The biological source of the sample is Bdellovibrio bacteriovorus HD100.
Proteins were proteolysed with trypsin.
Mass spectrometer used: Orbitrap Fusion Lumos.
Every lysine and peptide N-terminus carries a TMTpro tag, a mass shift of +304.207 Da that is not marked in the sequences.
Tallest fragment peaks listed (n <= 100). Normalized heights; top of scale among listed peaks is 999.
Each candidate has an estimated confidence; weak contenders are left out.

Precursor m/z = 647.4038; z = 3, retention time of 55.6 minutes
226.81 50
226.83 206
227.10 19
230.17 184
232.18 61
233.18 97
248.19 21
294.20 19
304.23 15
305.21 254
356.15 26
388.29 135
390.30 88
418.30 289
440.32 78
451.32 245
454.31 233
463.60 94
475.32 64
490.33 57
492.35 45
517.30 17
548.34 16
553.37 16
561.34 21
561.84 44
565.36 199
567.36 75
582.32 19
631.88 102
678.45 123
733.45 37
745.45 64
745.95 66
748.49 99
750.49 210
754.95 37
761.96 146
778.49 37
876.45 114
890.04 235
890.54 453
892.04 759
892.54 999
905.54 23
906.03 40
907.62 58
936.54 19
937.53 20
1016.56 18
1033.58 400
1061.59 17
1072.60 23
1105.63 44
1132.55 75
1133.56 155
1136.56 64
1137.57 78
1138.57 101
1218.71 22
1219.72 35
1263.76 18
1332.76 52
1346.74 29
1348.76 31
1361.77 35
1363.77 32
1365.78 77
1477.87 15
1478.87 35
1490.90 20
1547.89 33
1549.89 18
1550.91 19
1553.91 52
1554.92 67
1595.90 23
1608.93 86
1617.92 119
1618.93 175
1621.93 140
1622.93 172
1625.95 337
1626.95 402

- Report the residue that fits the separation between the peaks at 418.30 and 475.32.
  The separation is 57.02, consistent with glycine (G) at residue mass 57.02.

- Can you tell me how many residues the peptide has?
  It has 9 residues.

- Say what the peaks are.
  305.21 = whole tag, 356.15 = PEE internal, 390.30 = a1, 418.30 = b1, 451.32 = y1, 454.31 = b3 2+, 475.32 = b2, 517.30 = y6 2+, 548.34 = y2-NH3, 565.36 = y2, 567.36 = b5 2+, 631.88 = b6 2+, 678.45 = y3, 733.45 = y7 2+, 745.45 = b8 2+, 745.95 = b8 2+ 13C, 761.96 = y8 2+, 907.62 = b3, 936.54 = y5, 1016.56 = y6-NH3, 1033.58 = y6

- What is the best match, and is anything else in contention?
  IGKPEELNK - 0.99

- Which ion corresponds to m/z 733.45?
  m/z 733.45: y7 2+, the last 7 residues (KPEELNK), charge 2+.

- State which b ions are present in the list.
  b1, b2, b3, b5, b6 and b8.